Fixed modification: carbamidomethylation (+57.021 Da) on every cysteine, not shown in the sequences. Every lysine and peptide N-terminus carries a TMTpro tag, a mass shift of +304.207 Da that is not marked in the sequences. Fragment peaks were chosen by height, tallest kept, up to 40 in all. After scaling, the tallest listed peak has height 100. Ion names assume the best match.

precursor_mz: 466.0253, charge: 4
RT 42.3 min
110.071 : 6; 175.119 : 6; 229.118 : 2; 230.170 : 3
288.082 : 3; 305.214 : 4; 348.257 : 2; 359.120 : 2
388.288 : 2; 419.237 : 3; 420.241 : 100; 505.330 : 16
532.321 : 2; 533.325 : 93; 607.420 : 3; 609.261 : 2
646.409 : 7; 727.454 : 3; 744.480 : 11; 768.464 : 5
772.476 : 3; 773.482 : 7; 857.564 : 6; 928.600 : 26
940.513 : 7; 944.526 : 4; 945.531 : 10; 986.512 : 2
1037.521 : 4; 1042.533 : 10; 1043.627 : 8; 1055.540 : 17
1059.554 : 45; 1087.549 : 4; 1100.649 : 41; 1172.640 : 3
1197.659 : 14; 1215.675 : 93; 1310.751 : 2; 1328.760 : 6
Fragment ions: [(175.119, "y1 +R"), (607.420, "y2 +K"), (744.480, "y3 +H"), (857.564, "y4 +I"), (928.600, "y5 +A"), (1043.627, "y6 +D"), (1100.649, "y7 +G"), (1215.675, "y8 +N(deam)"), (1328.760, "y9 +I"), (420.241, "b1 +D"), (533.325, "b2 +I"), (646.409, "b3 +I"), (727.454, "y3-NH3"), (1197.659, "y8-H2O"), (1310.751, "y9-H2O"), (986.512, "b7-H2O"), (505.330, "a2"), (229.118, "internal IN(deam)"), (288.082, "internal N(deam)GD"), (359.120, "internal N(deam)GDA"), (110.071, "immonium H"), (305.214, "tag ion")]
Likeliest peptide: DIIN(deam)GDAIHKR
Confidence: 0.99
Other possibilities: none
Mods: deamidation on N4
Elemental formula: C69[13C]14H139N19[15N]4O24
Theoretical neutral mass: 1860.0714 Da
Error: +0.4 ppm
Bond coverage: 10 of 10
Source protein: Protein SCAI (Scai, A0A8I6GB80)
Protein's organism: Rattus norvegicus
Precursor neutral mass: 1860.072 Da

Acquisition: The sample originates from Rattus norvegicus. Peptides were generated by digestion with trypsin. Acquisition was done on Q Exactive HF.